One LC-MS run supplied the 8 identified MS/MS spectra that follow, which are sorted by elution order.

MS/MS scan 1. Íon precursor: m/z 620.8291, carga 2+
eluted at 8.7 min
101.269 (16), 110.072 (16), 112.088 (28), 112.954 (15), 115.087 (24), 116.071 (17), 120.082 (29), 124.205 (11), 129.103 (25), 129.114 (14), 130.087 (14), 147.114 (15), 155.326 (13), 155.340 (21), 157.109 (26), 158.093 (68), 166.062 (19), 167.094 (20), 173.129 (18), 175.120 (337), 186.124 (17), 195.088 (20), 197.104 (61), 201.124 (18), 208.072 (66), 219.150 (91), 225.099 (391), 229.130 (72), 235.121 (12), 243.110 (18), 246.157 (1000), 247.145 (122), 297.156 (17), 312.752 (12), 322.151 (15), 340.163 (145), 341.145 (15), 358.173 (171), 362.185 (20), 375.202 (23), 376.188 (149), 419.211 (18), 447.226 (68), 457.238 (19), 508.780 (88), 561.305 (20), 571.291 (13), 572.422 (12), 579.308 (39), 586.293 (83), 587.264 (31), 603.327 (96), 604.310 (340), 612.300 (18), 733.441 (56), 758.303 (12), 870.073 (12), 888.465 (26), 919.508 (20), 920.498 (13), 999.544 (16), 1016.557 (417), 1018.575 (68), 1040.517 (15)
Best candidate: SHPADGRPYIK (strong)
Share of listed intensity explained: 25%; Species: Nitratidesulfovibrio vulgaris; Neutral mass: 1239.644 Da
Ion assignments: 110.072 H immonium | 112.088 R-NH3 immonium | 129.103 y1-H2O | 129.114 R immonium | 130.087 y1-NH3 | 147.114 y1 | 197.104 a2 | 225.099 b2 | 322.151 b3 | 341.145 PADG internal | 508.780 y9 2+ | 733.441 y6 | 919.508 y8 | 999.544 y9-NH3 | 1016.557 y9

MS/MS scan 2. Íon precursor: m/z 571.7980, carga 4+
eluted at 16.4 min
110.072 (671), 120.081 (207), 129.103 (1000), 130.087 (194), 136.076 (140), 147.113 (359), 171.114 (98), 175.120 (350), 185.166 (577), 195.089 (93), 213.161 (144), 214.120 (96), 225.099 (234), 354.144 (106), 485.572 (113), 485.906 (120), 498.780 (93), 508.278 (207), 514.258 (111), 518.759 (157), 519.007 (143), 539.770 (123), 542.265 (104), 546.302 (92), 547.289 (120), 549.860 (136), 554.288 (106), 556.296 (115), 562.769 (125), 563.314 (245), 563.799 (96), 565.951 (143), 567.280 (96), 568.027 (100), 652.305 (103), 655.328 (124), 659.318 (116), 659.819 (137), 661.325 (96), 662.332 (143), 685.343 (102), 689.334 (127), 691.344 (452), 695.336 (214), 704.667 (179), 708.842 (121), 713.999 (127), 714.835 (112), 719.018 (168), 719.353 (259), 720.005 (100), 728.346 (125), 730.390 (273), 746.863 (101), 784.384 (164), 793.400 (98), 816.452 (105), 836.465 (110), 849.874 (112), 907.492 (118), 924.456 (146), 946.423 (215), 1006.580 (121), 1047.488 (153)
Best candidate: VISHELLDHEDAGLHEDVKK (strong)
Share of listed intensity explained: 42%; Species: Methanococcus maripaludis; Neutral mass: 2283.163 Da
Ion assignments: 110.072 H immonium | 129.103 y1-H2O | 130.087 y1-NH3 | 147.113 y1 | 185.166 a2 | 213.161 b2 | 354.144 SHE internal | 498.780 y9 2+ | 518.759 y18 4+ | 519.007 y18 4+ isotope | 547.289 y10-H2O 2+ | 556.296 y10 2+ | 662.332 y17 3+ | 691.344 y18 3+ | 708.842 b13 2+ | 746.863 y13 2+ | 907.492 b8 | 924.456 y16 2+

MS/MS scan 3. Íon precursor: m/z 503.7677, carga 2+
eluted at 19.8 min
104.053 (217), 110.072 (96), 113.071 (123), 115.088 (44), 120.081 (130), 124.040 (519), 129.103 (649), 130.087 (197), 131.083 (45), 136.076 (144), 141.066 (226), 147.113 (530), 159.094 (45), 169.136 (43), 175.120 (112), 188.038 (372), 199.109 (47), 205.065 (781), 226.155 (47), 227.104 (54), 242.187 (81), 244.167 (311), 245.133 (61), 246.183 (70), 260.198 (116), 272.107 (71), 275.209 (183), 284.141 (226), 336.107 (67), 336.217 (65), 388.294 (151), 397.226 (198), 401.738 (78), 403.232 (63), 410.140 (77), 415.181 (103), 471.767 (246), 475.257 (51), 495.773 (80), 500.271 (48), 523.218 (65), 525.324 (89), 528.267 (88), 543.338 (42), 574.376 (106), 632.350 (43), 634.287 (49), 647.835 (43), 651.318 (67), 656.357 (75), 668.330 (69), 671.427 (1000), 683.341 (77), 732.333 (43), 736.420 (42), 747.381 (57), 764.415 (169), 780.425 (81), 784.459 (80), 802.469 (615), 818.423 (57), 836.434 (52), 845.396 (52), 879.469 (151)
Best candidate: GM(+15.99)MPWLKK (very strong)
Share of listed intensity explained: 61%; Species: Nitratidesulfovibrio vulgaris; Neutral mass: 1005.521 Da
Ion assignments: 104.053 M immonium | 129.103 y1-H2O | 130.087 y1-NH3 | 141.066 b2-CH4SO | 147.113 y1 | 159.094 W immonium | 205.065 b2 | 242.187 LK internal | 272.107 b3-CH4SO | 275.209 y2 | 284.141 PW internal | 336.107 b3 | 336.217 y5 2+ | 388.294 y3 | 397.226 PWL internal | 401.738 y6 2+ | 415.181 MPW internal | 471.767 p-CH4SO 2+ | 475.257 y7 2+ | 525.324 PWLK internal | 528.267 MPWL internal | 574.376 y4 | 668.330 b6-CH4SO | 671.427 y5 | 802.469 y6

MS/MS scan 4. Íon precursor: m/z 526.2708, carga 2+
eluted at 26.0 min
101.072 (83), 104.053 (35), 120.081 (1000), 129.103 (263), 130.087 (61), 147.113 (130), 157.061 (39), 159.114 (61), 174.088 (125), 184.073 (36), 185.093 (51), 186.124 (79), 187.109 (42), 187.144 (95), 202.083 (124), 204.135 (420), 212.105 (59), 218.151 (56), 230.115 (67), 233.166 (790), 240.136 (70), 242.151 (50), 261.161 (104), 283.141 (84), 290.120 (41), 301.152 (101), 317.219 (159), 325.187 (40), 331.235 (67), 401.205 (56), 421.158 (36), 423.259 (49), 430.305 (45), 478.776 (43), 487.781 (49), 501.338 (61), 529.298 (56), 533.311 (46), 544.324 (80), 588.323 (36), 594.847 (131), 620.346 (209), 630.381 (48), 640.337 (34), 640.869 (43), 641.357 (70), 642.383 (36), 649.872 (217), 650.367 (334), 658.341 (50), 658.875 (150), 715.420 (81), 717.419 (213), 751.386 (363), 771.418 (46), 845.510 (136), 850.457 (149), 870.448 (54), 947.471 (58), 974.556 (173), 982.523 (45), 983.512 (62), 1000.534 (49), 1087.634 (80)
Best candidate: NSVMSAMLAK (very strong)
Share of listed intensity explained: 25%; Species: Methanococcus maripaludis; Neutral mass: 1050.527 Da
Ion assignments: 104.053 M immonium | 129.103 y1-H2O | 130.087 y1-NH3 | 147.113 y1 | 174.088 a2 | 184.073 b2-H2O | 202.083 b2 | 218.151 y2 | 283.141 b3-H2O | 290.120 MSA internal | 301.152 b3 | 331.235 y3 | 421.158 MSAM internal | 533.311 y5 | 620.346 y6 | 751.386 y7 | 850.457 y8
Likely also present: FIQTIEKSEALIGK (3+), giving 204.135 y2 | 261.161 b2 | 317.219 y3 | 430.305 y4 | 501.338 y5 | 630.381 y6 | 717.419 y7 | 845.510 y8 | 974.556 y9 | 1087.634 y10

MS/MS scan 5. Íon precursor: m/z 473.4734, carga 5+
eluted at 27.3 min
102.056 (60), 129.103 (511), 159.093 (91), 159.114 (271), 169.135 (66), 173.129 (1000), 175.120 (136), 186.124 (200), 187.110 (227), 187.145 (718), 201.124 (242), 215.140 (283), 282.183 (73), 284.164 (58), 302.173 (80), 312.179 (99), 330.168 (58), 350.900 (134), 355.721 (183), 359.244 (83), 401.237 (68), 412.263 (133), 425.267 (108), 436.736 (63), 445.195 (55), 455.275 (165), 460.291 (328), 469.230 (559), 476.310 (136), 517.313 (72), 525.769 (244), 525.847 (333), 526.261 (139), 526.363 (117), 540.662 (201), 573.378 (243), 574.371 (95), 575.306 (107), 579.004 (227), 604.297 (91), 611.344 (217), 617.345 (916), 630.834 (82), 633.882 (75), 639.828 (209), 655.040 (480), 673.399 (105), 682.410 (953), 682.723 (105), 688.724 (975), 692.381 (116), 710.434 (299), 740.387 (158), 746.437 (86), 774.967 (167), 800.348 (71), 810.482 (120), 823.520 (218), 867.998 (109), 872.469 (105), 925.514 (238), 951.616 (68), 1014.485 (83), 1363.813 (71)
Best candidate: VSITLDDAGKPTDVKLHITALR (very strong)
Share of listed intensity explained: 76%; Species: Methanococcus maripaludis; Neutral mass: 2362.331 Da
Ion assignments: 159.114 a2 | 173.129 SI-CO internal | 175.120 y1 | 186.124 GK internal | 187.110 b2 | 187.145 IT-CO internal | 201.124 SI internal | 215.140 IT internal | 282.183 b3-H2O | 284.164 SIT-H2O internal | 302.173 SIT internal | 330.168 TLD internal | 350.900 y9 3+ | 355.721 y6 2+ | 359.244 y3 | 401.237 b4 | 412.263 y7 2+ | 445.195 TLDD internal | 455.275 y12 3+ | 460.291 y4 | 476.310 y8 2+ | 525.847 y9 2+ | 540.662 y15 3+ | 573.378 y5 | 579.004 y16 3+ | 611.344 b6-H2O | 617.345 y17 3+ | 633.882 y11 2+ | 655.040 y18 3+ | 673.399 y12-H2O 2+ | 682.410 y12 2+ | 688.724 y19 3+ | 710.434 y6 | 774.967 y14 2+ | 810.482 y15 2+ | 823.520 y7 | 867.998 y16 2+ | 925.514 y17 2+ | 951.616 y8 | 1363.813 y12

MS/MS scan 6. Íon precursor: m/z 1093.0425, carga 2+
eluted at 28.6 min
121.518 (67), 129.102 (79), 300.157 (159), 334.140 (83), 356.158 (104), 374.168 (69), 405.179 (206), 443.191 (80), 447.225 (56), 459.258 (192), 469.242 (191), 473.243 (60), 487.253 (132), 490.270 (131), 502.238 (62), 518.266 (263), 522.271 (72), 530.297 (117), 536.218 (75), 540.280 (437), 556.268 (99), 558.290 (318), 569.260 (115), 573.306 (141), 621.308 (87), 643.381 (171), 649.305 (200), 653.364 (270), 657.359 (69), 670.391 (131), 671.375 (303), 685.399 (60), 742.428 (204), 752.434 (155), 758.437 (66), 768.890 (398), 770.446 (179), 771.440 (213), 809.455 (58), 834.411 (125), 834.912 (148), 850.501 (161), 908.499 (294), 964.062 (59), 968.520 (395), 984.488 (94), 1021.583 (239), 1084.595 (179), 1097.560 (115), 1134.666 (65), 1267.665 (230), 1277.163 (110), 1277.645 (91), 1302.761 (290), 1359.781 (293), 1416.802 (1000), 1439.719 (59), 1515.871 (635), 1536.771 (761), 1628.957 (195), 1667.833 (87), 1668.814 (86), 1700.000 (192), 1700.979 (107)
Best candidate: AFGELMPGDGIEPEGPVREGK (strong)
Share of listed intensity explained: 36%; Species: Nitratidesulfovibrio vulgaris; Neutral mass: 2184.070 Da
Ion assignments: 129.102 y1-H2O | 300.157 GEL internal | 334.140 FGE internal | 405.179 b4 | 447.225 FGEL internal | 490.270 a5 | 518.266 b5 | 540.280 y10-H2O 2+ | 569.260 PGDGIE internal | 621.308 a6 | 649.305 b6 | 685.399 y6 | 742.428 y7 | 768.890 y15 2+ | 834.411 y16 2+ | 834.912 y16 2+ isotope | 968.520 y9 | 1097.560 y10 | 1267.665 y12 | 1439.719 y14 | 1536.771 y15
Likely also present: TGTGGIAIVGGPAIIHTGGGPALAK (2+), giving 374.168 b5 | 487.253 b6 | 558.290 b7 | 670.391 y8 | 671.375 b8 | 770.446 b9 | 771.440 y9 | 908.499 y10 | 1021.583 y11 | 1134.666 y12 | 1302.761 y14 | 1359.781 y15 | 1416.802 y16 | 1515.871 y17 | 1628.957 y18 | 1700.000 y19

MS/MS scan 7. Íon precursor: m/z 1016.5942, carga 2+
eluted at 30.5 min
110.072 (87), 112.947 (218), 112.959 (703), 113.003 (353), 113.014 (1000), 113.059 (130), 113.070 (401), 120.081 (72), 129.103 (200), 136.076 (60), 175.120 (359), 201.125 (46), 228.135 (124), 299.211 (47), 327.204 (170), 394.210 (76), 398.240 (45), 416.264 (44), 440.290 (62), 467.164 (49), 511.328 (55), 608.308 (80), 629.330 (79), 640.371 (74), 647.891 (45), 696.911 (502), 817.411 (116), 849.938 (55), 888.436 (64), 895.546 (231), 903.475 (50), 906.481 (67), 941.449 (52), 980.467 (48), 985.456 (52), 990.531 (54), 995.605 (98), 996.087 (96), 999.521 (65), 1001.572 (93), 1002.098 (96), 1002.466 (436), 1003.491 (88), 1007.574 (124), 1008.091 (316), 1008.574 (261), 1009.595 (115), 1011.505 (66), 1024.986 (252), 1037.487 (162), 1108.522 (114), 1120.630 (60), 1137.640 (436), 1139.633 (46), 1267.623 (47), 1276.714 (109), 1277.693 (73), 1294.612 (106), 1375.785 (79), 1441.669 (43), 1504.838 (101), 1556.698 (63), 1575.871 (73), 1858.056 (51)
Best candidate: GGLVIAEVRPGSPAAQLGLAR (strong)
Share of listed intensity explained: 30%; Species: Nitratidesulfovibrio vulgaris; Neutral mass: 2031.174 Da
Ion assignments: 175.120 y1 | 228.135 b3 | 299.211 a4 | 327.204 b4 | 416.264 y4 | 440.290 b5 | 511.328 b6 | 640.371 b7 | 696.911 y14 2+ | 895.546 b9 | 1008.091 p-NH3 2+ | 1120.630 y12-NH3 | 1137.640 y12 | 1276.714 y13-NH3 | 1375.785 b15 | 1504.838 y15-NH3 | 1575.871 y16-NH3 | 1858.056 b20

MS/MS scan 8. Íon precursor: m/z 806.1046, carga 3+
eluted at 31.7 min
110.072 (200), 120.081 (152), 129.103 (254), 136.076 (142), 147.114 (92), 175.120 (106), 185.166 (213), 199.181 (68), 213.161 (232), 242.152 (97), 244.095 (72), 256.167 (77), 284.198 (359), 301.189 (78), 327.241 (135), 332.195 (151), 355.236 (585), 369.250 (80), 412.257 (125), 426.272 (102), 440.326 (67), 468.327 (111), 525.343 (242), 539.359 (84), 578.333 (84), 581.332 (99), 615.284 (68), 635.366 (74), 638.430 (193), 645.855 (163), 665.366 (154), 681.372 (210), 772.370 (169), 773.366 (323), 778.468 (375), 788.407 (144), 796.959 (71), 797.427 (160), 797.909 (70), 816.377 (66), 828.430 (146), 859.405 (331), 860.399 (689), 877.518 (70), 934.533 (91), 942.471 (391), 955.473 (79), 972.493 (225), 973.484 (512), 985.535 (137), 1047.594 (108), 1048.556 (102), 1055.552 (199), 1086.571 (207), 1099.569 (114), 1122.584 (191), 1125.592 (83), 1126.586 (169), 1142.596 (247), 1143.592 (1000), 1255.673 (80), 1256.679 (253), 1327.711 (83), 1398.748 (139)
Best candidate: LKHWAAGLGLNEAINYSFVGQK (very strong)
Share of listed intensity explained: 36%; Species: Nitratidesulfovibrio vulgaris; Neutral mass: 2415.292 Da
Ion assignments: 110.072 H immonium | 120.081 F immonium | 129.103 y1-H2O | 136.076 Y immonium | 147.114 y1 | 242.152 AGL internal | 284.198 LGL internal | 332.195 y3 | 578.333 y5 | 581.332 b11 2+ | 645.855 b12 2+ | 665.366 y6 | 681.372 b13 2+ | 828.430 y7 | 877.518 b8 | 934.533 b9 | 942.471 y8 | 1055.552 y9 | 1126.586 y10 | 1143.592 y21-NH3 2+

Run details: Species listed for the study: Nitratidesulfovibrio vulgaris str. Hildenborough and Methanococcus maripaludis S2. The sample: material: whole cells; medium: CCMA medium, anaerobic, 37 °C; time: stationary phase. Proteins were subjected to digestion with trypsin. The spectra come from Orbitrap Exploris 480, and fragmentation was by HCD.